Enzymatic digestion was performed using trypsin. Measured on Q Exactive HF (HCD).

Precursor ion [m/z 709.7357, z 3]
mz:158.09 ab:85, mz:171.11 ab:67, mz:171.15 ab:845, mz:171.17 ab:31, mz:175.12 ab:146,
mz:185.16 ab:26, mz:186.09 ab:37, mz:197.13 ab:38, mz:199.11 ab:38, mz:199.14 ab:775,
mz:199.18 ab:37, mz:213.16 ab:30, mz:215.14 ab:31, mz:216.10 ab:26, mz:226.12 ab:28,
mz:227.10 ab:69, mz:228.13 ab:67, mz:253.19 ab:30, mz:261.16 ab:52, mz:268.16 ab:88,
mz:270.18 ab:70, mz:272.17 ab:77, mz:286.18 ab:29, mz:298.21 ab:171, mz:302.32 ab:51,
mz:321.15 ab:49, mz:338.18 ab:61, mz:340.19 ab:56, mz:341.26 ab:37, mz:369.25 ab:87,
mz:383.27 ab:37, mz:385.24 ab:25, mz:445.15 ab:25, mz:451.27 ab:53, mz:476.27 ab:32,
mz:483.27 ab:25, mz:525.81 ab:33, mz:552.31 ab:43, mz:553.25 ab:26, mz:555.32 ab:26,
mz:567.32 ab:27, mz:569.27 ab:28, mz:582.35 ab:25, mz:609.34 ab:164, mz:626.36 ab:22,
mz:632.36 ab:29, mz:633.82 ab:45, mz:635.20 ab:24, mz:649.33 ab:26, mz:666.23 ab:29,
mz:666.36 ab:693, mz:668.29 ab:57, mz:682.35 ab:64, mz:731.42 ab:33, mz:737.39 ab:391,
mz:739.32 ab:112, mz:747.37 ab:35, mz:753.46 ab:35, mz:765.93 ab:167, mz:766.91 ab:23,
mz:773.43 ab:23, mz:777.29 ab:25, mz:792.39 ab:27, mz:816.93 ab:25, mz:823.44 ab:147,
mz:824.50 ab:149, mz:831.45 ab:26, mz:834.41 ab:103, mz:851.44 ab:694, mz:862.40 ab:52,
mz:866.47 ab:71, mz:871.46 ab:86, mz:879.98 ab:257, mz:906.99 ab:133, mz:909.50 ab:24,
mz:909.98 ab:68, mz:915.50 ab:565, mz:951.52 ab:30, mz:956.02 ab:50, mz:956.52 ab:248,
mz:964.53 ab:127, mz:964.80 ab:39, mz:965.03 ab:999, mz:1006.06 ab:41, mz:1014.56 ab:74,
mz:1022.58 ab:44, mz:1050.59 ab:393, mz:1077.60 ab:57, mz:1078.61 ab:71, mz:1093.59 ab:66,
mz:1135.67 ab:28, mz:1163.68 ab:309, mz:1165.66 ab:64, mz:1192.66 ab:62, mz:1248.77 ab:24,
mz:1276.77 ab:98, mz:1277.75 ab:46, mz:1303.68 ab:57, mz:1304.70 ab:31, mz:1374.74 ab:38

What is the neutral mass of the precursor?
2126.185 Da, from (m/z − 1.00728) × 3.

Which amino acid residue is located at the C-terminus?
It is arginine (R).

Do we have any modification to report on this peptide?
Nope.

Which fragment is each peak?
965.03 [y18++]; 171.15 [a2]; 199.14 [b2]; 851.44 [y8]; 666.36 [y6]; 915.50 [y17++]; 1050.59 [b10]; 737.39 [y7]; 1163.68 [b11]; 879.98 [y16++]; 956.52 [y18-NH3++]; 298.21 [b3]; 765.93 [y14++]; 609.34 [y5]; 824.50 [b8]; 823.44 [y15++]; 175.12 [y1]; 906.99 [y17-NH3++]; 964.53 [y9]; 834.41 [y8-NH3]; 1276.77 [b12]; 369.25 [b4]; 871.46 [y16-NH3++]; 158.09 [y1-NH3]; 1014.56 [y19++]; 1078.61 [y10 isotope]; 270.18 [internal VVA]; 227.10 [internal PE]; 228.13 [internal LN]; 171.11 [internal VA]; 338.18 [y2]; 1303.68 [y12]; 1077.60 [y10]; 340.19 [internal PEL]; 451.27 [y3]; 956.02 [y18-H2O++]; 321.15 [y2-NH3]; 552.31 [y4]; 1006.06 [y19-NH3++]; 197.13 [internal TL-H2O]; 1374.74 [y13]; 199.11 [internal PE-CO]; 341.26 [a4]; 186.09 [internal NA]; 753.46 [b7]; 525.81 [b10++]; 731.42 [b14++]; 215.14 [internal TL]; 567.32 [internal PELLN]; 216.10 [internal GGT]; 649.33 [y6-NH3]; 582.35 [b11++]; 1248.77 [a12]

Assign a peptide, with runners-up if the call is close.
VVVALDRAPELLNAGGTLYR
Certainty: very strong
Lower-ranked matches: nothing close